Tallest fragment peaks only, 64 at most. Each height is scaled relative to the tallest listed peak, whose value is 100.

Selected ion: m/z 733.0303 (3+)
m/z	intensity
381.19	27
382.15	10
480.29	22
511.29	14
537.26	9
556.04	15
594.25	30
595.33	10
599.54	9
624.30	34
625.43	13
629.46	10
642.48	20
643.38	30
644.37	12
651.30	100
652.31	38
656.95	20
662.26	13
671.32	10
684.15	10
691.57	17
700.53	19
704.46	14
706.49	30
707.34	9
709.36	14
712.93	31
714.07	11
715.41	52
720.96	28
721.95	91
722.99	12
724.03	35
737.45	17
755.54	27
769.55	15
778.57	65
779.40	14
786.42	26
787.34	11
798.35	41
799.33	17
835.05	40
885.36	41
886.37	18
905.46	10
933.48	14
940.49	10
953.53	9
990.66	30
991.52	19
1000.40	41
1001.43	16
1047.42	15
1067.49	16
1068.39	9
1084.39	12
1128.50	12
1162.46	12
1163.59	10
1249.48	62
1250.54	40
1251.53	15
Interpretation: EKASIILGQEQDSFGGGFDAK
Probability correct: 99%
Monoisotopic mass: 2196.0699 Da
Mass error: -0.4 ppm
Bond coverage: 13 of 20
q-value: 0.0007
Observed mass: 2196.069 Da
Labelled peaks:
y_7 651.30
y_14^2 721.95
y_15^2 778.57
y_9 885.36
y_8 798.35
y_10 1000.40
y_16^2 835.05
y_7 isotope 652.31
b_19^2 990.66
y_6 594.25
b_7 755.54
y_4 480.29
b_12^2 656.95
b_6 642.48
b_13^2 700.53
y_9 isotope 886.37
b_7-H2O 737.45
y_8 isotope 799.33
y_10 isotope 1001.43
b_5-H2O 511.29
y_11 1128.50
y_12^2 629.46
y_6 isotope 595.33
b_9 940.49
y_5 537.26
b_11^2 599.54

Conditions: Enzyme: trypsin. Fragmentation was carried out by CID, with LTQ Orbitrap Velos as the instrument. Fragment masses are of low resolution, good to about 0.5 m/z.